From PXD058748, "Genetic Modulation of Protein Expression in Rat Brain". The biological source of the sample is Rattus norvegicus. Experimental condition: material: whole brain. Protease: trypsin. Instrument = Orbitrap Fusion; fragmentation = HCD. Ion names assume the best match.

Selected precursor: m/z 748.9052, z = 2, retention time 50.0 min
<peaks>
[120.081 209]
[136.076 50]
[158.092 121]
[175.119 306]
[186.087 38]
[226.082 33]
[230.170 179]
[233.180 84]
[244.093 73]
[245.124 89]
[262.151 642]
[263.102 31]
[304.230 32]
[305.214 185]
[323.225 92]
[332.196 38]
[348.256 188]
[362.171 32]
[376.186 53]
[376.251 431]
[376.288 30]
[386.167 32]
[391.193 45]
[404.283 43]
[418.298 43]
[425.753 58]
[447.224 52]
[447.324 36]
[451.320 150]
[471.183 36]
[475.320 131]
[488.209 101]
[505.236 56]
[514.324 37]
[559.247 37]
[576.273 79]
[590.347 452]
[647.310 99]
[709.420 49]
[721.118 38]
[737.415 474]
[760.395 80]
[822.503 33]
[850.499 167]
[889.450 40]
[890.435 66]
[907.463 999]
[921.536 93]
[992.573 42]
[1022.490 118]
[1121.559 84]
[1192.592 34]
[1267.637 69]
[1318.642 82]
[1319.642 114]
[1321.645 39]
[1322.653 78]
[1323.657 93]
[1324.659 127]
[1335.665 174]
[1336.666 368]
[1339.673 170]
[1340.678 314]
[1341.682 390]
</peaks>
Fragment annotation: 175.119 y_1, 262.151 y_2, 391.193 y_3, 505.236 y_4, 576.273 y_5, 647.310 y_6, 760.395 y_7, 907.463 y_8, 1022.490 y_9, 1121.559 y_10, 376.251 b_1, 475.320 b_2, 590.347 b_3, 737.415 b_4, 850.499 b_5, 921.536 b_6, 992.573 b_7, 158.092 y_1-NH3, 245.124 y_2-NH3, 488.209 y_4-NH3, 559.247 y_5-NH3, 889.450 y_8-H2O, 890.435 y_8-NH3, 348.256 a_1, 447.324 a_2, 709.420 a_4, 822.503 a_5, 186.087 internal AN, 226.082 internal NE-H2O, 244.093 internal NE, 263.102 internal DF, 332.196 internal FLA, 362.171 internal VDF, 376.186 internal DFL, 386.167 internal AANE, 447.224 internal DFLA, 120.081 immonium F, 305.214 intact tag
Top hit: (tmtpro)-AVDFLAANESR
How sure: very strong
Monoisotopic mass: 1495.7955 Da
Explained intensity: 67%
Bond coverage: 10 of 10
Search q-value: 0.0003
Precursor neutral mass: 1495.796 Da